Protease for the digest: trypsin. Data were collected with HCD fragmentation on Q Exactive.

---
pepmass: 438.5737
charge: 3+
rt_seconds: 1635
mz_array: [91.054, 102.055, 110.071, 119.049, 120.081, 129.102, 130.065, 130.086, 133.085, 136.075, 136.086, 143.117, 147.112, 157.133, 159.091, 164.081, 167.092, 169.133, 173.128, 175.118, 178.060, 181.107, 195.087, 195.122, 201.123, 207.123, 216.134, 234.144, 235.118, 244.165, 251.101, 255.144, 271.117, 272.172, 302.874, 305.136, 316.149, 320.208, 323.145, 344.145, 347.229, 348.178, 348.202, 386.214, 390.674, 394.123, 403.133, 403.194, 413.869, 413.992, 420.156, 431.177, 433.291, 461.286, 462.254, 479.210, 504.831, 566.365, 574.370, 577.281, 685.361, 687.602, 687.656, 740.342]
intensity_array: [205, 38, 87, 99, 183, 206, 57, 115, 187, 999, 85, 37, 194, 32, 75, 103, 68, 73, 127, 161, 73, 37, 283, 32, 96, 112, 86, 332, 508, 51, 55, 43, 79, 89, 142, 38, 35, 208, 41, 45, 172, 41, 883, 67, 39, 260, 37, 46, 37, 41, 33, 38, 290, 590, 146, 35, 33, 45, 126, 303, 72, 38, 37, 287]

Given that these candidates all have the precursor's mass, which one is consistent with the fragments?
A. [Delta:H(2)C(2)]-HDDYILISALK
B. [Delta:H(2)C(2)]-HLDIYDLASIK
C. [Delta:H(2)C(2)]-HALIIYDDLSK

The answer is [Delta:H(2)C(2)]-HALIIYDDLSK, option C.

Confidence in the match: 90%
Assigned peaks: 110.07 (immonium H) | 129.10 (y1-H2O) | 130.09 (y1-NH3) | 136.08 (immonium Y) | 136.09 (a1) | 147.11 (y1) | 164.08 (b1) | 173.13 (int. LS-CO) | 201.12 (int. LS) | 207.12 (a2) | 216.13 (y2-H2O) | 234.14 (y2) | 235.12 (b2) | 316.15 (int. DLS) | 320.21 (a3) | 344.15 (int. DDL) | 347.23 (y3) | 348.20 (b3) | 394.12 (int. YDD) | 431.18 (int. DDLS) | 433.29 (a4) | 461.29 (b4) | 462.25 (y4) | 574.37 (b5) | 577.28 (y5) | 740.34 (y6)